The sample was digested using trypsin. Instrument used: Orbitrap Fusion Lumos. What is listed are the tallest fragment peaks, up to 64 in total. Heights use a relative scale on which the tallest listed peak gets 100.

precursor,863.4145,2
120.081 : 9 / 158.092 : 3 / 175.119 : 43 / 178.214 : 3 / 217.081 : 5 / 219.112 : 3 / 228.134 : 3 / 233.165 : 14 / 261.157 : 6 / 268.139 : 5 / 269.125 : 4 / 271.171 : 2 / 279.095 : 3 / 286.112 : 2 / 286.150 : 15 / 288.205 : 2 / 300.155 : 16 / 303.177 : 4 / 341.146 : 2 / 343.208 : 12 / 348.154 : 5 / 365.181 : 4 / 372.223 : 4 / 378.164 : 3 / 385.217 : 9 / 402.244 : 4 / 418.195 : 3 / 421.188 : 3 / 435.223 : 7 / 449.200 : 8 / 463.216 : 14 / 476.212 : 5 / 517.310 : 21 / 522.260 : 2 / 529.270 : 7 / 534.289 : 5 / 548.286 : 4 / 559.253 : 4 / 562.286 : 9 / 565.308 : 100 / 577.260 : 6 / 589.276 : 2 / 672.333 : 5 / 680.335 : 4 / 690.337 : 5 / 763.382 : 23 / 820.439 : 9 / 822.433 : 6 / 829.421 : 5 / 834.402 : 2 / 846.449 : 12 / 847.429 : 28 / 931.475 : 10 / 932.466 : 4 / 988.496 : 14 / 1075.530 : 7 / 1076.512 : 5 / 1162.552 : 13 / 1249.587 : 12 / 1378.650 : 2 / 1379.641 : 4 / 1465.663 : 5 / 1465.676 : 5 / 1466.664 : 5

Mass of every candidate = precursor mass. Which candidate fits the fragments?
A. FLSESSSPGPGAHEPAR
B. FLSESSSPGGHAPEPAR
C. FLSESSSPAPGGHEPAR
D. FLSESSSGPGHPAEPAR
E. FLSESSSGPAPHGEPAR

Answer: E (FLSESSSGPAPHGEPAR). Count the b and y ions that match: 10 for A, 9 for B, 9 for C, 10 for D and 12 for E.

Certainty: 99%
Assigned peaks: 175.119 = y1; 763.382 = y7; 233.165 = a2; 988.496 = y10; 1162.552 = y12; 1249.587 = y13; 343.208 = y3; 931.475 = y9; 120.081 = immonium F; 529.270 = y5; 1075.530 = y11; 261.157 = b2; 1466.664 = y15 isotope; 1465.663 = y15; 158.092 = y1-NH3; 1378.650 = y14; 589.276 = int PAPHGE